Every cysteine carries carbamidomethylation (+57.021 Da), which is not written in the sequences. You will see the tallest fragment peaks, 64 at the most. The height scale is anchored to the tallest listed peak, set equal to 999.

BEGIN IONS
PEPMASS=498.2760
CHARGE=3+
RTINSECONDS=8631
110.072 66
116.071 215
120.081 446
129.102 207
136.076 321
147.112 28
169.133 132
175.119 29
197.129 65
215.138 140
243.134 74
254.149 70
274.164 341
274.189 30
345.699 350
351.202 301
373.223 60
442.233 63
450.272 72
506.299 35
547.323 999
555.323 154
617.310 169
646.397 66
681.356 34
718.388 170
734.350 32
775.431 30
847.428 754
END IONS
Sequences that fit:
- LGRDLYEVPVGFK [99%]
Chemical formula: C70H109N17O19 | Calculated monoisotopic mass: 1491.8086 Da | Precursor mass error: -1.6 ppm | Bonds covered: 8 of 12 | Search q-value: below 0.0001 | Organism: Pseudomonas putida | Observed mass: 1491.806 Da | Order not shown by the fragments: L1-D4, G11-F12
Assignments: 120.081: imm(F); 129.102: y1-H2O; 136.076: imm(Y); 147.112: y1; 169.133: int VP-CO; 197.129: int VP; 254.149: int PVG; 274.164: y5++; 351.202: y3; 442.233: b4; 450.272: y4; 547.323: y5; 555.323: b5; 646.397: y6; 681.356: y12-H2O++; 718.388: b6; 775.431: y7; 847.428: b7

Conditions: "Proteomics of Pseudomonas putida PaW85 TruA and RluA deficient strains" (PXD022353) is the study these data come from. The analysed material came from Pseudomonas putida KT2440. Sample conditions: strain: PaW85 (KT2440 isogenic); material: whole cells; genotype: rluA deletion; medium: M9 glucose + casamino acids; time: mid-log phase. The sample was digested using trypsin. The instrument used was LTQ Orbitrap XL.